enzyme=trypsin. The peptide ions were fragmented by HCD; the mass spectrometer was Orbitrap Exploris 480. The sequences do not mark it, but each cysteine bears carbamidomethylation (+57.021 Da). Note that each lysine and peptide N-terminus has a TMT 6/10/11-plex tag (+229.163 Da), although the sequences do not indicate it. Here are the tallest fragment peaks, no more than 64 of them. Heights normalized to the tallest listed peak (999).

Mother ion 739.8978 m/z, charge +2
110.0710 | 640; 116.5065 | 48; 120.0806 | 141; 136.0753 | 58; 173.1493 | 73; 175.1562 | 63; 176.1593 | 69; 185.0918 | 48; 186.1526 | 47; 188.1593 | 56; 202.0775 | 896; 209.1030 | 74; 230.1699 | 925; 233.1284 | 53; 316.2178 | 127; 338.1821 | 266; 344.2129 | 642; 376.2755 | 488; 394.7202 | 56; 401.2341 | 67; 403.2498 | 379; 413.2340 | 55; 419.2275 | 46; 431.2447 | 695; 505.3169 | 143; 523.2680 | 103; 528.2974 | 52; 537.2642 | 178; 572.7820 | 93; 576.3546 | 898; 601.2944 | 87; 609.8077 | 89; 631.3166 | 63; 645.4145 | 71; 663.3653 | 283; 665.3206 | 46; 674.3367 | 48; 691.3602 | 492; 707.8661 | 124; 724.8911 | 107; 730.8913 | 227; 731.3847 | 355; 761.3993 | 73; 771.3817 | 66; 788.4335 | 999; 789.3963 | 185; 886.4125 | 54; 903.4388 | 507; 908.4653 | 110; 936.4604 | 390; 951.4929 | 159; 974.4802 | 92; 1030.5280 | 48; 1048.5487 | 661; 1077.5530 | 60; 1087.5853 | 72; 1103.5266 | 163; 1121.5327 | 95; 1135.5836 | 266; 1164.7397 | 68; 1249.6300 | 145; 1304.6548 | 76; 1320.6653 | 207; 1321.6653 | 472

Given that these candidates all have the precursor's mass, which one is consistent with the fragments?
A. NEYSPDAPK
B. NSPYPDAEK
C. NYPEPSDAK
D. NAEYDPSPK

B: NSPYPDAEK. Matches (b and y ions) = 4 for A, 15 for B, 4 for C and 4 for D.

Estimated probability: 99%
What each peak is: 376.2755 -> y1, 505.3169 -> y2, 576.3546 -> y3, 788.4335 -> y5, 394.7202 -> y5 2+, 951.4929 -> y6, 1048.5487 -> y7, 1135.5836 -> y8, 344.2129 -> b1, 431.2447 -> b2, 528.2974 -> b3, 691.3602 -> b4, 903.4388 -> b6, 974.4802 -> b7, 1103.5266 -> b8, 413.2340 -> b2-H2O, 674.3367 -> b4-NH3, 771.3817 -> b5-NH3, 886.4125 -> b6-NH3, 316.2178 -> a1, 403.2498 -> a2, 663.3653 -> a4, 730.8913 -> precursor-H2O 2+, 731.3847 -> precursor-NH3 2+, 185.0918 -> int(SP), 136.0753 -> Y immonium, 230.1699 -> intact tag